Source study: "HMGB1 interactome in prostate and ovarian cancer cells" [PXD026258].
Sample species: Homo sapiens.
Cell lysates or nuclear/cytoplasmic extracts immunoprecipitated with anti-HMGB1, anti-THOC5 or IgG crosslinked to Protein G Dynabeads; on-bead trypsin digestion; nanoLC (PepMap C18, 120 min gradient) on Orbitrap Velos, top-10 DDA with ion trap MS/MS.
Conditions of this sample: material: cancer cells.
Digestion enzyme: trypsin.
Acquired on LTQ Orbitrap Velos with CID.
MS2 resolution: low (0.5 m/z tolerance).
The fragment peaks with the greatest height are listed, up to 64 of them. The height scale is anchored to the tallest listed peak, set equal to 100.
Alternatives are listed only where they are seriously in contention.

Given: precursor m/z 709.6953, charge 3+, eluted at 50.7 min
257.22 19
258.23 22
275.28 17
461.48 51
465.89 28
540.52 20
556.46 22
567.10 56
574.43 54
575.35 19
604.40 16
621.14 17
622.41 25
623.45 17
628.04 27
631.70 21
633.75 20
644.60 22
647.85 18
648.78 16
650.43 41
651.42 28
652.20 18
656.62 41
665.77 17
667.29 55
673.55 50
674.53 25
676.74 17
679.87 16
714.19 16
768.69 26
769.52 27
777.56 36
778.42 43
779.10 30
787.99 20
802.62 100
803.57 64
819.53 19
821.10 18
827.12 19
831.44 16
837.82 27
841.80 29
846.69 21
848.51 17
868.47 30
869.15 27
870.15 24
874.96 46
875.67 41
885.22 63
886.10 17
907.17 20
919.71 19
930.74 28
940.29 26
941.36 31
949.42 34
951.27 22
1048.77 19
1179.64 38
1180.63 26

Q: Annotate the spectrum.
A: 258.23 y2-NH3, 275.28 y2, 461.48 y4, 465.89 y8²⁺, 567.10 y10²⁺, 574.43 b5 or y5, 631.70 y11²⁺, 673.55 y6, 674.53 y6 13C, 768.69 b13-H2O²⁺ or y13-H2O²⁺, 777.56 y13²⁺ or b13²⁺, 802.62 y7, 803.57 y7 13C, 841.80 y14²⁺, 848.51 b7-H2O, 885.22 y15²⁺, 930.74 y8, 940.29 y16-H2O²⁺, 949.42 y16²⁺, 1179.64 b10-H2O, 1180.63 b10-H2O 13C

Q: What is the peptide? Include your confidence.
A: ETQSKYEEAMKEVLSVQK, very strong